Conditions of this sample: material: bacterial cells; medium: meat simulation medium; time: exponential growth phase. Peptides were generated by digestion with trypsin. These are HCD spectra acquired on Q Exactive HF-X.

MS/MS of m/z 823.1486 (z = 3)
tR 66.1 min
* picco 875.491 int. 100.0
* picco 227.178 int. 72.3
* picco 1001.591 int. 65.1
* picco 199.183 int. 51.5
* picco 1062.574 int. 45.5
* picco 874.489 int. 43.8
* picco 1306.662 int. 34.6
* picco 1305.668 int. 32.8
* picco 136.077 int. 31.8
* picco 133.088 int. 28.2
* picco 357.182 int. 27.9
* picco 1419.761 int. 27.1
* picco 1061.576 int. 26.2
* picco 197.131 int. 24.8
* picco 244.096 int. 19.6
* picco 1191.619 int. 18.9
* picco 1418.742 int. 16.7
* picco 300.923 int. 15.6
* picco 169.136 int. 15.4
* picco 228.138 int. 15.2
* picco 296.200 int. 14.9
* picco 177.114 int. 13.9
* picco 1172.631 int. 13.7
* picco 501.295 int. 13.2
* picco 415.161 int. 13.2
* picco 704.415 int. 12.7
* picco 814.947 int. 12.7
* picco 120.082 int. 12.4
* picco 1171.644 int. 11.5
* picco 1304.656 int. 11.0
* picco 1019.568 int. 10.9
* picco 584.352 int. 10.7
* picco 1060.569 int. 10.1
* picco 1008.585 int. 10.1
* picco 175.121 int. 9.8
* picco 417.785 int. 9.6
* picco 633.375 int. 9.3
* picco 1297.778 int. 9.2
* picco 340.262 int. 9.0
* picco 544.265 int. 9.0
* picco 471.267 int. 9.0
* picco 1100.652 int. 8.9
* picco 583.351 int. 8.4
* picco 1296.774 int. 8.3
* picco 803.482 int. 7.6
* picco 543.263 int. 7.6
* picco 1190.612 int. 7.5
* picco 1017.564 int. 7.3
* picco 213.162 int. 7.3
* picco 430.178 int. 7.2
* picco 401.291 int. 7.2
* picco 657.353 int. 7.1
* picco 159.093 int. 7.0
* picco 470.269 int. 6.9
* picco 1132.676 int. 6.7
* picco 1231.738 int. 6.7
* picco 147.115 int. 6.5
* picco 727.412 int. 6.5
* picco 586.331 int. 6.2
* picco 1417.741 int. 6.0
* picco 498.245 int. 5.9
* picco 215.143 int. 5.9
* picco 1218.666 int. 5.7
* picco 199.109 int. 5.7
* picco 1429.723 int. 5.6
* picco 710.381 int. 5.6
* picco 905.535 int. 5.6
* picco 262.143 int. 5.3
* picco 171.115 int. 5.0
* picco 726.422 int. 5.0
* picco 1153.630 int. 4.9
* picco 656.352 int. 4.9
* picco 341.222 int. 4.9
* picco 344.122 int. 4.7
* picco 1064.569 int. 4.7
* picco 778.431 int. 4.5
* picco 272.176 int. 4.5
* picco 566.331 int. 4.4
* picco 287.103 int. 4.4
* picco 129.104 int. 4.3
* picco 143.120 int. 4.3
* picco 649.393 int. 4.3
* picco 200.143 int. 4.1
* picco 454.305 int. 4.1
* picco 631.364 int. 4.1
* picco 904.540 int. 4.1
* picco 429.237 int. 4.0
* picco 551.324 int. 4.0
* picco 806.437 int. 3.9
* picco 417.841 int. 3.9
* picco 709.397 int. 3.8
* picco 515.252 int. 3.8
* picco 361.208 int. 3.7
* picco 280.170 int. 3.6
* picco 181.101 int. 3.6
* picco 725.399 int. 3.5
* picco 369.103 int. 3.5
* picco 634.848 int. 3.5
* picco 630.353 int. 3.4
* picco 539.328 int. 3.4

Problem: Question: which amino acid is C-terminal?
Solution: It is arginine (R).

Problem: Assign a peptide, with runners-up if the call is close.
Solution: VLLGDQTPIAYPVVPTVAFTLPR [99%]

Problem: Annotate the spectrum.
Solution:
1001.591: y9
1062.574: y20-H2O++
136.077: Y immonium
296.200: int PVV
501.295: y9++
704.415: y6
120.082: F immonium
1171.644: b11
1008.585: b10
175.121: y1
633.375: y5
1297.778: y12 M+1
1100.652: y10
1296.774: y12
803.482: y7
213.162: b2
727.412: b7
710.381: b7-NH3
1153.630: b11-H2O
272.176: y2
904.540: y8
806.437: b8-H2O
709.397: b7-H2O
Another precursor seems to contribute: IIINEWPFNDILR (2+), giving b2 227.178, b3 340.262, y3 401.291, b4 454.305, b5 583.351, y7 874.489, y8 1060.569